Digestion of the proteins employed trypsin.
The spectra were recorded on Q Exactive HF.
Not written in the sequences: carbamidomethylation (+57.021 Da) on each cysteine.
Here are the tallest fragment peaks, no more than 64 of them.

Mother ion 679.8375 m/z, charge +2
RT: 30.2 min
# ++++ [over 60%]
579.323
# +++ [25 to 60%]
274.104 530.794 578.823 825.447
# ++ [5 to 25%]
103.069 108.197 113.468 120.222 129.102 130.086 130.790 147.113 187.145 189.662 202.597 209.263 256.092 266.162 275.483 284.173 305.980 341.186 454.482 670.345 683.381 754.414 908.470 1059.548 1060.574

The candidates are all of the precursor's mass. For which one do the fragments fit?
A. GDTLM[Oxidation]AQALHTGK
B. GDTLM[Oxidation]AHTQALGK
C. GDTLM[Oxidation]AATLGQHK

Chosen: C (GDTLM[Oxidation]AATLGQHK). Match counts for b and y ions: 4 for A, 4 for B and 6 for C.

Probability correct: 99%
Annotation: 147.113 = y1 | 284.173 = y2 | 683.381 = y6 | 754.414 = y7 | 825.447 = y8 | 274.104 = b3 | 129.102 = y1-H2O | 130.086 = y1-NH3 | 266.162 = y2-H2O | 256.092 = b3-H2O